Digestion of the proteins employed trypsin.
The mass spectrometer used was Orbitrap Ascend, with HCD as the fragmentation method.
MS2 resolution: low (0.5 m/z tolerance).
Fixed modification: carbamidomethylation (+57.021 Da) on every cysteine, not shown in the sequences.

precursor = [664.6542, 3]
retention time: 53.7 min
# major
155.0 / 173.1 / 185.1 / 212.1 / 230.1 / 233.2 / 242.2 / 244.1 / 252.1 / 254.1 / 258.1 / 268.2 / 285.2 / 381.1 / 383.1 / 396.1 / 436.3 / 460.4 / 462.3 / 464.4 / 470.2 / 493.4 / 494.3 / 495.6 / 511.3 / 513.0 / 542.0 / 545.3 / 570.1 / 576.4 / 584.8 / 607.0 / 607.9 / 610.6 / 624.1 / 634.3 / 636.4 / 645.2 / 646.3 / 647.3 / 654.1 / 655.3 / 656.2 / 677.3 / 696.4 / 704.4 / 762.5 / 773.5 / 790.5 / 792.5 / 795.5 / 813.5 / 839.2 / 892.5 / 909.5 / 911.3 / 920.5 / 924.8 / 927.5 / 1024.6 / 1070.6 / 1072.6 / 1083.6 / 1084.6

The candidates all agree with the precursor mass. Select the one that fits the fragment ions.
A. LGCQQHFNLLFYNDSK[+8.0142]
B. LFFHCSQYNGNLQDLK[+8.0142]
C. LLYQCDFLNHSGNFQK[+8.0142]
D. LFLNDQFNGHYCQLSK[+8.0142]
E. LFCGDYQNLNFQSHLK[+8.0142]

LFFHCSQYNGNLQDLK[+8.0142], choice B.

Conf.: 99%
Peak identities: 233.2 a(2) | 268.2 y(2) | 383.1 y(3) | 493.4 y(4)-H2O | 511.3 y(4) | 542.0 b(8)^2 | 545.3 b(4) | 795.5 y(7) | 909.5 y(8) | 920.5 b(7) | 1072.6 y(9)